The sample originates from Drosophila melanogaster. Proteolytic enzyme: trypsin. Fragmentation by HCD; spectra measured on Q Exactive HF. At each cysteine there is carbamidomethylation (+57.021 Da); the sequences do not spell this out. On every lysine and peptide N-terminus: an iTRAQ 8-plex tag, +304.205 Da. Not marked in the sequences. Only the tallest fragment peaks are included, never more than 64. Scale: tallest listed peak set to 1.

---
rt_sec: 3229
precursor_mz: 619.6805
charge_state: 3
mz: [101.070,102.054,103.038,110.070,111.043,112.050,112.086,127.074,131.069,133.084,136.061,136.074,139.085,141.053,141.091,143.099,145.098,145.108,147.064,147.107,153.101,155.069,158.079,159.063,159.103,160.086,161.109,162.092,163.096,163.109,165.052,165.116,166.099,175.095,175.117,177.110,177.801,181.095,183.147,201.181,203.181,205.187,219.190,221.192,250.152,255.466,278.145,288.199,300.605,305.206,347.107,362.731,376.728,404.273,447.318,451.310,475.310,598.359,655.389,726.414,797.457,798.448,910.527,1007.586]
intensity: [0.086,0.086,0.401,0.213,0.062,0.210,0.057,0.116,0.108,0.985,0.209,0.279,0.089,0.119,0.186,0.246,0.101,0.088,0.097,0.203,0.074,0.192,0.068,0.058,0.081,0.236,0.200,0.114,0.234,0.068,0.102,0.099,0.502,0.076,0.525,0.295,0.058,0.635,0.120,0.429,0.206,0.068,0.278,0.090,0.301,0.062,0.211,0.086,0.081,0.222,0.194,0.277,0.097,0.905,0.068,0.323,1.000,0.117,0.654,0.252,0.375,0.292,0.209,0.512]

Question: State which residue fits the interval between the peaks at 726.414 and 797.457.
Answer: Difference 71.043, in line with alanine (A) (residue mass 71.037).

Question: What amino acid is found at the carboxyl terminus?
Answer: R (arginine).

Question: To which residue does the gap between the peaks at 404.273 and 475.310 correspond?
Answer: The distance between the peaks is 71.037, which fits the residue mass of alanine (A), 71.037.

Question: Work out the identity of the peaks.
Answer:
175.12: y1
288.20: y2
598.36: y5
655.39: y6
726.41: y7
797.46: y8
910.53: y9
1007.59: y10
404.27: b1
475.31: b2
447.32: a2
112.09: imm. R-NH3
305.21: intact tag

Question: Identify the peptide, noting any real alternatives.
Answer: VAPT(+79.97)PPLAAGPNVLR
Confidence in the match: very high, 99%

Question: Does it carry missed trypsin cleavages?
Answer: Missed cleavages: none.

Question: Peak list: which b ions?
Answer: b1 and b2.

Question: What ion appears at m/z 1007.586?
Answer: For m/z 1007.586, the assignment is y10: the last 10 residues (PLAAGPNVLR), charge 1+.

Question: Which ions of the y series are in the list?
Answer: y1, y2, y5, y6, y7, y8, y9 and y10.